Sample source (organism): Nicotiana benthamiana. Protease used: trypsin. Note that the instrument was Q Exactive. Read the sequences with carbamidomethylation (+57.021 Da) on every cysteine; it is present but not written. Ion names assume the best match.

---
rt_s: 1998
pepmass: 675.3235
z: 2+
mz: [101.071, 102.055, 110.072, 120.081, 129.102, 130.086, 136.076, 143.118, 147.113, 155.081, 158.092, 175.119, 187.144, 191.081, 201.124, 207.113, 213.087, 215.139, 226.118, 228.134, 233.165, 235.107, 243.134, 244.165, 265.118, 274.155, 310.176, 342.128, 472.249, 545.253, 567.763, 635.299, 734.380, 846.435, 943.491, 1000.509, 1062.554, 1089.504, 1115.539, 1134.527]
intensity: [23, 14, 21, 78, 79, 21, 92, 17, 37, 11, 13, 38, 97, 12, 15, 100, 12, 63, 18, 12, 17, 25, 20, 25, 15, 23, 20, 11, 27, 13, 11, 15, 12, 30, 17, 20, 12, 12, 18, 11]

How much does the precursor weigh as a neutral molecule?
1348.632 Da, from (m/z − 1.00728) × 2.

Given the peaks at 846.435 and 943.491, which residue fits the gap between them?
Peak-to-peak difference 97.056; matches proline (P), residue mass 97.053.

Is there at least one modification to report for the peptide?
No, nothing to report.

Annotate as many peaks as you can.
- 147.113: y(1)+ +K
- 244.165: y(2)+ +P
- 846.435: y(7)+
- 943.491: y(8)+ +P
- 472.249: y(8)++
- 1000.509: y(9)+ +G
- 1115.539: y(10)+ +D
- 235.107: b(2)+ +SF
- 129.102: y(1)-H2O+
- 130.086: y(1)-NH3+
- 207.113: a(2)+
- 101.071: immonium Q
- 102.055: immonium E
- 120.081: immonium F

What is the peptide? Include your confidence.
1) SFDGPPTFEQPK	very high

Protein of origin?
Ribulose bisphosphate carboxylase/oxygenase activase 1, chloroplastic (Q40460, Nicotiana tabacum), residues 380 to 391 (other genes whose proteins hold it: 5).

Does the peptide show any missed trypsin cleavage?
No.

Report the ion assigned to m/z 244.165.
m/z 244.165 is assigned as y(2)+, that is, the last 2 residues (PK), charge 1+.